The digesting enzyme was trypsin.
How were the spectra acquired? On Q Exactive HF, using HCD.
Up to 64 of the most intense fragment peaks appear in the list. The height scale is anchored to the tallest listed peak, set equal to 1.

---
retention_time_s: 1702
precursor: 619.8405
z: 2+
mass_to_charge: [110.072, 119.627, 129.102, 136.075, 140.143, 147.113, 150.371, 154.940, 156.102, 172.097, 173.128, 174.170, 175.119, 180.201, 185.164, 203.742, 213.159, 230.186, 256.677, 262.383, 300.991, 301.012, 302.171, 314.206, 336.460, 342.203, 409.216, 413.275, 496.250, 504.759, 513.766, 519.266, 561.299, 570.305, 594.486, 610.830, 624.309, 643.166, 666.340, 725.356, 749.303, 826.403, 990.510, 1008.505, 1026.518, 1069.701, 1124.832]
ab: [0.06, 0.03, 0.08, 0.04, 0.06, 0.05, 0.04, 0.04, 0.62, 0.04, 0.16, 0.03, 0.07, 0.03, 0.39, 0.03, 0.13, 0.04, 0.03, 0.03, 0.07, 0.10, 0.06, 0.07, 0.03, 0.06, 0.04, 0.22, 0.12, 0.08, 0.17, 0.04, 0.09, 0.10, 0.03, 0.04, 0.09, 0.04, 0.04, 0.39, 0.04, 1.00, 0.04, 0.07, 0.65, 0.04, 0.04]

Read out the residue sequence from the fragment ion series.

The precursor at m/z 619.8405 with charge 2+ has a neutral mass of 1237.666 Da.

In the y series, reading runs from the C-terminus and begins at water plus a proton (19.018):
y1 175.119: +156.101 = R
y3 409.216: +234.097 = a gap that may be A + Y, or F + S, or H + P (this step gives no order)
y4 496.250: +87.034 = S
y5 624.309: +128.059 = Q
y6 725.356: +101.047 = T
y7 826.403: +101.047 = T
y 1026.518: +200.115 = a gap that may be L/I + S, or T + V (this step gives no order)
The gap from the last y ion to the whole peptide (MH+) is 212.16, which corresponds to a gap that may be L/I + V (this step gives no order)

Series: b; read from: N-terminus; start: a proton (1.007):
b2 213.159: +212.152 = a gap that may be L/I + V (this step gives no order)
b 413.275: +200.116 = a gap that may be L/I + S, or T + V (this step gives no order)

Combined: [212.152 Da][200.116 Da]TTQS[234.097 Da]R. These steps give only the mass of each gap.

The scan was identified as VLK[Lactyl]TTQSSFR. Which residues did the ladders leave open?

VL weighs 212.152, for the gap of 212.152.
K[Lactyl] weighs 200.116, for the gap of 200.116.
SF weighs 234.100, for the gap of 234.097.
Its calculated mass is 1237.667 Da, and the precursor gives 1237.666.

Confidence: 90%
Peak annotations: 175.119 y1+; 409.216 y3+; 496.250 y4+; 624.309 y5+; 725.356 y6+; 826.403 y7+; 1026.518 y8+; 513.766 y8++; 570.305 y9++; 213.159 b2+; 413.275 b3+; 1008.505 y8-H2O+; 504.759 y8-H2O++; 561.299 y9-H2O++; 185.164 a2+; 610.830 precursor-H2O++; 302.171 int K[Lactyl]T; 314.206 int LK[Lactyl]